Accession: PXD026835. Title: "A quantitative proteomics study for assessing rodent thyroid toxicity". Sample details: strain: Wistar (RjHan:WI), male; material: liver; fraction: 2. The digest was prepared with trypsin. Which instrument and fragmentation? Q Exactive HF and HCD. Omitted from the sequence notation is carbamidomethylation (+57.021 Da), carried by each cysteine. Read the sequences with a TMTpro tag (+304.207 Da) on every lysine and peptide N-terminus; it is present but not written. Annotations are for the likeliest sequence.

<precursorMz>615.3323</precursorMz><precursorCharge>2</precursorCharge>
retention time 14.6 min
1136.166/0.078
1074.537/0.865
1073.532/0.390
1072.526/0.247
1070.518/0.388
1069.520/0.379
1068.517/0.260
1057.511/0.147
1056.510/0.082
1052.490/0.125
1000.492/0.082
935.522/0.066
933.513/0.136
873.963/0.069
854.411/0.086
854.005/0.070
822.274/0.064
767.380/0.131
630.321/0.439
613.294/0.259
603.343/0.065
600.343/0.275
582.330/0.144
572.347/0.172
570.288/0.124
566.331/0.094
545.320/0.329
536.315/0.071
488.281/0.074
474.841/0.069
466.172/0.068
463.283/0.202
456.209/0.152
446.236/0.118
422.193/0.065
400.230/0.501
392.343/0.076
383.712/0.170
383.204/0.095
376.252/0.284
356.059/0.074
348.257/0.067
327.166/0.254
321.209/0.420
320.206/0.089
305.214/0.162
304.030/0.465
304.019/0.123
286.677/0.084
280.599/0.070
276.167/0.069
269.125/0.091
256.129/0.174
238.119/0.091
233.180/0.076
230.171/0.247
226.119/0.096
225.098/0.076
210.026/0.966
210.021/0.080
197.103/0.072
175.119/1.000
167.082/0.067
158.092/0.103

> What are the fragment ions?
y1: 175.119
y4: 446.236
y6: 630.321
y7: 767.380
y8: 854.411
b1: 376.252
b2: 463.283
b3: 600.343
y1-NH3: 158.092
y6-NH3: 613.294
b3-H2O: 582.330
b5-H2O^2+: 383.712
a1: 348.257
a3: 572.347
internal PSA-H2O: 238.119
internal PSA: 256.129
internal PSAA: 327.166
internal PSAAE: 456.209
whole tag: 305.214

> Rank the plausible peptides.
- ASHPSAAER 99%